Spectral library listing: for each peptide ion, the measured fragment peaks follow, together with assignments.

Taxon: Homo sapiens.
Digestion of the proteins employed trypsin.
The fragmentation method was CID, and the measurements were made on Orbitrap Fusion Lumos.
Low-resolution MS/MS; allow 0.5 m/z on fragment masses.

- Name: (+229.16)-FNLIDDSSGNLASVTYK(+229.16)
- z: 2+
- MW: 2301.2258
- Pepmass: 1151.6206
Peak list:
(376.2,16) (y_1)
(491.3,34) (b_2)
(604.3,38) (b_3)
(605.2,18) (b_3 isotope)
(640.4,44) (y_3)
(641.6,16) (y_3 isotope)
(718.1,36)
(739.4,16) (y_4)
(799.3,16)
(826.4,44) (y_5)
(827.5,21) (y_5 isotope)
(832.4,69) (b_5)
(833.4,74)
(897.5,28) (y_6)
(920.7,17)
(947.5,81) (b_6)
(948.5,94)
(949.4,21)
(964.8,22)
(978.0,39)
(990.5,15)
(1005.7,19)
(1014.2,16)
(1021.9,20)
(1024.3,15)
(1026.4,18)
(1035.4,32)
(1036.0,25)
(1037.7,15)
(1045.5,17)
(1048.8,15)
(1058.0,19)
(1062.6,49)
(1063.6,40)
(1065.5,26)
(1067.6,16)
(1070.9,17)
(1073.4,19)
(1077.5,41)
(1078.9,31)
(1081.2,22)
(1082.7,22)
(1091.6,29)
(1093.4,25)
(1094.1,25)
(1095.3,22)
(1096.6,21)
(1101.2,22)
(1103.1,60)
(1104.3,65)
(1106.2,19)
(1108.5,23)
(1109.5,31)
(1110.4,41)
(1117.8,26)
(1119.9,39)
(1120.9,49)
(1123.3,17)
(1126.8,58)
(1129.0,15)
(1130.0,52)
(1132.2,48)
(1134.1,52)
(1134.7,29)
(1140.4,18)
(1143.2,26)
(1160.0,16)
(1181.7,16) (y_9)
(1186.8,49)
(1198.0,20)
(1214.6,21)
(1220.4,19)
(1223.5,28)
(1231.2,20)
(1250.5,19)
(1252.6,33)
(1263.8,22)
(1268.5,30) (y_10)
(1269.9,78)
(1301.9,24)
(1313.2,19)
(1355.7,64) (y_11)
(1356.6,100)
(1373.3,25)
(1394.5,36)
(1399.9,23)
(1400.6,17)
(1406.6,33)
(1445.5,18)
(1470.8,33) (y_12)
(1471.8,55)
(1477.7,17)
(1554.3,22)
(1568.8,15)
(1586.9,32)
(1617.1,19)
(1698.7,21) (y_14)
(1764.9,24)
(1899.8,15)
(1910.0,29) (b_16-NH3)
$$$$
Estimated confidence: 0.99

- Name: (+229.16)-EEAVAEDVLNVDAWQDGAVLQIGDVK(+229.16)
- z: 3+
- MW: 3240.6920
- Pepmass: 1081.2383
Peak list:
(376.3,27) (y_1)
(377.3,8) (y_1 isotope)
(475.4,14) (y_2)
(476.3,5) (y_2 isotope)
(559.3,4) (b_3)
(590.3,10) (y_3)
(591.3,6)
(647.4,46) (y_4)
(648.3,19) (y_4 isotope)
(658.4,12) (b_4)
(659.3,6) (b_4 isotope)
(699.8,8)
(700.6,10)
(729.4,6) (b_5)
(744.3,3)
(760.4,34) (y_5)
(761.5,16) (y_5 isotope)
(792.6,3)
(793.5,7)
(830.1,8)
(843.4,10)
(844.3,5)
(858.5,7) (b_6)
(870.5,4) (y_6-H2O)
(871.6,13) (y_6-NH3)
(872.5,5) (y_6-NH3 isotope)
(886.2,6)
(887.3,5)
(888.6,37) (y_6)
(889.5,20) (y_6 isotope)
(890.4,6)
(922.6,3) (y_15(2+))
(956.4,5)
(957.5,5)
(973.5,8) (b_7)
(974.5,7)
(998.8,4)
(1001.6,55) (y_7)
(1002.6,40) (y_7 isotope)
(1003.6,14)
(1036.5,9) (b_17(2+))
(1037.4,5)
(1054.5,6) (b_8-H2O)
(1055.9,4)
(1057.3,6)
(1058.4,5)
(1062.7,4)
(1072.5,9) (b_8)
(1073.6,3) (b_8 isotope)
(1100.6,14) (y_8)
(1101.7,13)
(1102.7,5)
(1107.6,3)
(1112.6,7)
(1113.7,4)
(1121.4,19) (b_19(2+))
(1122.2,18)
(1161.7,4)
(1169.7,6)
(1170.5,4)
(1178.2,26)
(1178.9,4)
(1185.6,28) (b_9)
(1186.6,23) (b_9 isotope)
(1187.7,8)
(1228.7,5) (y_10)
(1229.7,5)
(1241.9,4)
(1281.6,4) (b_10-H2O)
(1289.4,4)
(1290.2,7)
(1298.5,66) (b_22(2+))
(1299.3,100)
(1300.4,17)
(1301.4,7)
(1326.9,7)
(1327.7,4)
(1343.7,6)
(1344.7,7)
(1381.7,4) (b_11-NH3)
(1384.8,9)
(1398.7,35) (b_11)
(1399.7,46)
(1400.7,16)
(1411.7,4)
(1433.7,5)
(1434.5,40)
(1435.1,9)
(1469.8,4)
(1471.7,5) (y_12)
(1472.8,5) (y_12 isotope)
(1513.7,9) (b_12)
(1514.7,7) (b_12 isotope)
(1515.5,5)
(1584.8,11) (b_13)
(1585.8,10) (b_13 isotope)
(1586.8,6)
(1770.9,5) (b_14)
(1771.9,11)
(1772.8,8)
$$$$
Estimated confidence: 0.99

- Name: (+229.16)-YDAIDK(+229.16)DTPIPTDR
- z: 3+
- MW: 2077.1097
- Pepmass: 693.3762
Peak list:
(314.2,2)
(359.3,6)
(376.4,4)
(393.3,5) (b_1)
(471.3,6)
(473.2,3)
(478.6,2)
(488.2,4) (y_4)
(506.3,2)
(508.2,13) (b_2)
(553.2,2)
(566.3,2)
(578.6,3)
(579.2,2) (b_3)
(582.9,3)
(587.2,3)
(592.0,6)
(601.1,2)
(622.5,3)
(627.0,2)
(629.7,6)
(631.4,5)
(634.9,2)
(636.5,46) (y_9(2+))
(639.7,7)
(640.4,100) (b_7(2+))
(641.9,4)
(643.3,2)
(646.0,4)
(649.1,5)
(650.9,6)
(657.8,10)
(661.6,5)
(663.6,12)
(664.4,3)
(665.2,3)
(666.6,2)
(667.6,7)
(669.1,7)
(671.8,7)
(672.6,8)
(673.6,10)
(675.5,6)
(676.8,4)
(677.8,2)
(678.9,39)
(681.0,9)
(681.7,6)
(683.7,3)
(684.3,13)
(687.4,13) (parent-H2O(3+))
(708.4,2)
(711.0,2)
(717.3,2)
(739.5,5)
(747.2,2)
(755.3,6)
(767.0,2)
(772.5,4)
(782.0,11)
(786.2,30) (y_12(2+))
(795.3,2)
(796.0,16) (b_10(2+))
(796.6,3)
(797.6,3)
(799.4,41) (y_7)
(800.5,11) (y_7 isotope)
(801.8,3)
(807.4,31) (b_5)
(808.3,6) (b_5 isotope)
(809.0,2)
(811.9,5)
(819.1,2)
(826.7,2)
(843.5,5)
(844.8,2)
(880.3,3)
(887.0,3)
(888.2,3)
(904.2,2)
(906.1,2)
(925.0,6)
(926.1,3)
(929.8,2)
(939.6,3)
(943.5,4)
(952.6,43) (b_13(2+))
(953.6,10)
(960.8,16)
(961.6,25)
(962.6,15)
(1021.2,7)
(1027.5,6)
(1092.3,2)
(1097.7,3)
(1098.5,3)
(1115.5,3)
(1122.6,3)
(1212.0,2)
(1228.5,5)
$$$$
Estimated confidence: 0.99

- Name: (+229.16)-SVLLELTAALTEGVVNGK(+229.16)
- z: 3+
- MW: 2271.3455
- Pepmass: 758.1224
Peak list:
(376.2,25) (y_1)
(377.2,3) (y_1 isotope)
(433.3,20) (y_2)
(434.2,3) (y_2 isotope)
(489.4,12)
(490.4,3)
(519.8,7)
(520.5,3)
(529.1,8)
(530.3,8) (y_3-NH3)
(547.3,27) (y_3)
(548.3,9) (y_3 isotope)
(564.5,21) (b_9(2+) or y_9-H2O(2+))
(565.3,4)
(572.4,3)
(600.7,2)
(602.5,3)
(621.1,21) (b_10(2+))
(625.2,10)
(628.5,3)
(629.4,10) (y_4-NH3)
(630.5,3) (y_4-NH3 isotope)
(643.7,3)
(646.4,25) (y_4)
(647.4,12) (y_4 isotope)
(648.8,3)
(658.2,16)
(662.7,15)
(671.5,22) (b_11(2+))
(672.3,3)
(710.4,3)
(715.7,5)
(726.8,25)
(727.5,21)
(728.6,5)
(730.3,4)
(731.3,4)
(736.3,5)
(741.2,3)
(742.7,4)
(745.5,5) (y_5)
(746.6,17)
(764.7,25) (b_13(2+))
(768.1,5)
(785.4,5)
(786.3,3)
(790.0,3)
(792.9,14)
(795.7,6)
(796.4,3)
(802.5,21) (y_6)
(803.5,6) (y_6 isotope)
(805.4,2)
(814.3,100) (b_14(2+))
(815.2,12)
(816.2,3)
(817.7,2)
(818.6,3)
(821.1,19)
(822.2,3)
(824.8,3)
(825.7,7)
(846.6,3)
(849.5,21)
(854.0,11)
(858.1,10)
(863.8,57) (b_15(2+))
(864.7,7)
(872.2,3)
(889.4,3)
(890.5,4)
(896.7,4)
(898.6,3)
(908.8,10)
(914.4,3)
(920.7,5)
(928.4,4)
(931.5,4) (y_7)
(932.6,2) (y_7 isotope)
(937.1,3)
(949.3,23) (b_17(2+))
(958.2,5)
(966.4,7)
(972.4,7)
(986.6,4)
(990.2,3)
(1014.4,3)
(1015.6,4) (y_8-NH3)
(1019.6,3)
(1023.1,3)
(1030.5,3)
(1032.7,3) (y_8)
(1050.8,3)
(1056.8,11)
(1062.9,3)
(1100.7,4)
(1127.6,5) (b_9)
(1128.6,3)
(1240.7,7) (b_10)
(1241.9,6) (b_10 isotope)
$$$$
Estimated confidence: 0.99

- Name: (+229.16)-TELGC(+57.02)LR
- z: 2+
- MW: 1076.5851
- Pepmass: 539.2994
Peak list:
(175.1,3) (y_1)
(230.2,2)
(271.0,2)
(288.2,1)
(331.3,2) (b_1)
(350.1,1)
(376.2,2)
(412.4,1)
(423.3,1)
(431.5,2)
(432.3,5) (a_2)
(435.4,2)
(442.3,1)
(448.3,1)
(460.3,11) (b_2)
(471.1,1)
(474.0,1)
(488.1,2)
(493.8,4)
(501.8,1)
(504.2,100)
(505.4,6)
(507.4,5)
(517.3,10)
(518.0,6)
(519.6,1)
(521.1,2)
(525.0,1)
(526.4,2)
(528.7,3)
(529.5,1)
(530.3,17) (parent-H2O(2+))
(530.9,2)
(533.5,2)
(573.3,6) (b_3)
(574.6,1)
(589.0,1)
(592.0,1)
(618.4,16) (y_5)
(630.5,5) (b_4)
(675.6,1)
(684.3,3)
(699.4,6)
(729.5,1)
(731.1,1)
(747.4,5) (y_6)
(757.4,1)
(762.5,2)
(772.4,2)
(790.4,13) (b_5)
(812.4,2)
(830.4,1)
(848.5,7)
(884.5,2)
(902.4,1)
(903.5,10) (b_6)
(919.5,8)
(920.5,14)
(921.6,10)
(923.5,10)
(924.5,1)
$$$$
Estimated confidence: 0.99

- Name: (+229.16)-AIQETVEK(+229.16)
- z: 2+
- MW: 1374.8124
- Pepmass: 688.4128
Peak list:
(230.1,32)
(273.2,7) (a_1)
(289.2,5)
(301.2,40) (b_1)
(302.2,3)
(317.1,4)
(376.3,73) (y_1)
(377.4,7) (y_1 isotope)
(386.4,11) (a_2)
(413.0,3)
(414.2,53) (b_2)
(417.4,3)
(445.1,4)
(462.2,4)
(482.0,4)
(505.4,51) (y_2)
(506.4,11) (y_2 isotope)
(514.8,9)
(542.4,31) (b_3)
(560.3,68)
(561.3,44)
(586.7,3)
(604.4,30) (y_3)
(609.7,11)
(611.6,3)
(627.4,4)
(628.9,3)
(632.1,5)
(643.4,9) (a_4)
(646.3,12)
(656.3,5)
(659.4,4)
(661.5,6)
(665.3,9)
(666.5,20)
(667.6,60)
(668.3,12)
(669.4,10)
(670.4,9)
(671.4,51) (b_4)
(672.4,4) (b_4 isotope)
(673.5,5)
(678.3,4)
(679.5,100) (parent-H2O(2+))
(680.2,18) (parent-NH3(2+))
(705.5,59) (y_4)
(706.3,6) (y_4 isotope)
(707.4,10)
(708.4,8)
(716.2,3)
(728.5,4)
(744.5,5) (a_5)
(754.5,3) (b_5-H2O)
(772.5,30) (b_5)
(815.5,54)
(816.5,79)
(827.5,4)
(834.5,45) (y_5)
(842.4,4)
(843.5,6)
(853.5,13) (b_6-H2O)
(870.5,5)
(871.5,41) (b_6)
(896.5,4)
(913.5,4)
(930.4,6)
(931.5,16)
(944.5,6) (y_6-H2O)
(945.5,17) (y_6-NH3)
(952.9,5)
(961.3,3)
(962.6,50) (y_6)
(963.6,5) (y_6 isotope)
(972.5,8) (a_7)
(973.3,4)
(999.6,7)
(1000.5,62) (b_7)
(1001.4,3) (b_7 isotope)
(1017.4,3)
(1018.5,14)
(1058.2,4)
(1059.6,7)
(1075.7,66) (y_7)
(1076.5,4) (y_7 isotope)
(1128.6,5)
(1145.6,5)
(1146.6,48)
(1199.7,3)
(1200.7,15)
(1201.7,9)
(1203.7,11)
(1215.6,3)
(1217.6,43)
(1218.6,82)
(1219.7,38)
(1220.6,21)
(1221.6,88)
(1222.8,6)
(1223.4,3)
(1250.6,3)
$$$$
Estimated confidence: 0.99